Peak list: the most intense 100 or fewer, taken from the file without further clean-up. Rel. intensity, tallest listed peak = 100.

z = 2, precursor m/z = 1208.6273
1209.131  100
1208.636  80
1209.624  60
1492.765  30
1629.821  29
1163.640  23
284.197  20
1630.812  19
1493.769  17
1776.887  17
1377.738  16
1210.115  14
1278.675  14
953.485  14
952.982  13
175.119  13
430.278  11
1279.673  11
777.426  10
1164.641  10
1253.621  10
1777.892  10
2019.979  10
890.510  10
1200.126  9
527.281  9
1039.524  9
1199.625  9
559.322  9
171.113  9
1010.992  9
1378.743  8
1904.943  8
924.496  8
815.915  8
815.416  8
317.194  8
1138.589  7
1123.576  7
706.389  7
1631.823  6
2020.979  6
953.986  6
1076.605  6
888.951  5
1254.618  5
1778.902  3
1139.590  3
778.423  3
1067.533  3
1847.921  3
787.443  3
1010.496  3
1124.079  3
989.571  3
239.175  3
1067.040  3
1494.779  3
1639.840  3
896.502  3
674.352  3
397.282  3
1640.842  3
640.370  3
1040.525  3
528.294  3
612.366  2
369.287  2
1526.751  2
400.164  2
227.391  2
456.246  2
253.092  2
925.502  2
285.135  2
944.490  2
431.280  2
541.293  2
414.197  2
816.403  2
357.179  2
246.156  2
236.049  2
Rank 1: VALIDGAFHDVDSSVLAFEIAAR, probability 0.99
Formula: C109H170N28O34
Precursor mass error: -1.4 ppm
Explained intensity: 93%
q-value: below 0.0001
Protein: Elongation factor G (fusA, A1B023)
Precursor neutral mass: 2415.240 Da
Stretches of unproven order: V1-A2
Annotated peaks:
1209.13: precursor 2+ isotope
1208.64: precursor 2+
1209.62: precursor 2+ 2nd isotope
1492.77: y14
1629.82: y15
1163.64: y11
284.20: b3
1630.81: y15 isotope
1493.77: y14 isotope
1776.89: y16
1377.74: y13
1278.68: y12
953.49: y18 2+ isotope
952.98: y18 2+
175.12: y1
430.28: y4
1279.67: y12 isotope
777.43: y7
1164.64: y11 isotope
1253.62: b12
1777.89: y16 isotope
2019.98: y19
890.51: y8
1200.13: precursor-H2O 2+ isotope
1039.52: b10
1199.63: precursor-H2O 2+
559.32: y5
171.11: b2
1378.74: y13 isotope
1904.94: y18
924.50: b9
815.92: y15 2+ isotope
815.42: y15 2+
317.19: y3
1138.59: b11
1123.58: y21 2+
706.39: y6
1631.82: y15 2nd isotope
2020.98: y19 isotope
953.99: y18 2+ 2nd isotope
1076.61: y10
888.95: y16 2+
1254.62: b12 isotope
1778.90: y16 2nd isotope
1139.59: b11 isotope
778.42: y7 isotope
1067.53: y20 2+ isotope
1847.92: y17
787.44: b8
1010.50: y19 2+
1124.08: y21 2+ isotope
989.57: y9
1067.04: y20 2+
1494.78: y14 2nd isotope
1639.84: b16
896.50: a9
397.28: b4
1640.84: b16 isotope
640.37: b7
1040.53: b10 isotope
369.29: a4
1526.75: b15
400.16: internal FHD
253.09: internal HD
925.50: b9 isotope
285.14: internal FH
431.28: y4 isotope
357.18: internal IDGA
246.16: y2

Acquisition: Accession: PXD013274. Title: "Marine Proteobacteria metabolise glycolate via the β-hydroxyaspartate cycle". In terms of species, the sample is from Paracoccus denitrificans PD1222. Digested with trypsin. Note that the instrument was Q Exactive.